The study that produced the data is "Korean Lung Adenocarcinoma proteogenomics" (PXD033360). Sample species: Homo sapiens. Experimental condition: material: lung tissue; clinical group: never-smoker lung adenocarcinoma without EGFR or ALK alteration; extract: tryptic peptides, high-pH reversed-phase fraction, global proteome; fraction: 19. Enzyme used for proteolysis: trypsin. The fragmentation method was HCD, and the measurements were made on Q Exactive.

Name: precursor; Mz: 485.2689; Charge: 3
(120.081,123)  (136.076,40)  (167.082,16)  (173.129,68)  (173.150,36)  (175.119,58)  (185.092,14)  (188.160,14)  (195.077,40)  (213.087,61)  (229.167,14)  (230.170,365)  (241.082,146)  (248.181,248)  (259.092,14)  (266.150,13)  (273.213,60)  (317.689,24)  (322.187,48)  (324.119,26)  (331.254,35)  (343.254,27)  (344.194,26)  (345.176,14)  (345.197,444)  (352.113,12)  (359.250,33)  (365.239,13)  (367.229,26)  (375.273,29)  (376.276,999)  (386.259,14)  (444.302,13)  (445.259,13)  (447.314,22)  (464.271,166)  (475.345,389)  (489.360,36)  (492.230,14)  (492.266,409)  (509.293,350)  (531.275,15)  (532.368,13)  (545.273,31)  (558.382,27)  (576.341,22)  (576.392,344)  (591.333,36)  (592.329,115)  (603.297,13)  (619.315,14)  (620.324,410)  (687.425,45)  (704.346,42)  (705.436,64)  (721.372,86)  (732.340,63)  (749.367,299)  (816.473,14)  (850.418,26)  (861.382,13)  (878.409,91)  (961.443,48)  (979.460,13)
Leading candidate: [TMT6plex]-DFQEETVK[TMT6plex]
Confidence: confident
Mass error: -1.2 ppm | Share of listed intensity explained: 75% | Bonds covered: 7 of 7 | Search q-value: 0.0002 | Protein: La-related protein 1 (LARP1, Q6PKG0) | Protein positions: 973-980 | Taxon: Homo sapiens | Observed mass: 1452.785 Da | Stretches of unproven order: none
Annotation:
m/z 376.28: y_1 +K[TMT6plex]
m/z 475.35: y_2 +V
m/z 576.39: y_3 +T
m/z 705.44: y_4 +E
m/z 345.20: b_1 +[TMT6plex]-D
m/z 492.27: b_2 +F
m/z 620.32: b_3 +Q
m/z 749.37: b_4 +E
m/z 878.41: b_5 +E
m/z 979.46: b_6 +T
m/z 359.25: y_1-NH3
m/z 558.38: y_3-H2O
m/z 687.43: y_4-H2O
m/z 816.47: y_5-H2O
m/z 603.30: b_3-NH3
m/z 732.34: b_4-NH3
m/z 861.38: b_5-NH3
m/z 961.44: b_6-H2O
m/z 464.27: a_2
m/z 592.33: a_3
m/z 721.37: a_4
m/z 850.42: a_5
m/z 241.08: internal EE-H2O
m/z 259.09: internal EE
m/z 120.08: imm. F
m/z 230.17: cleaved tag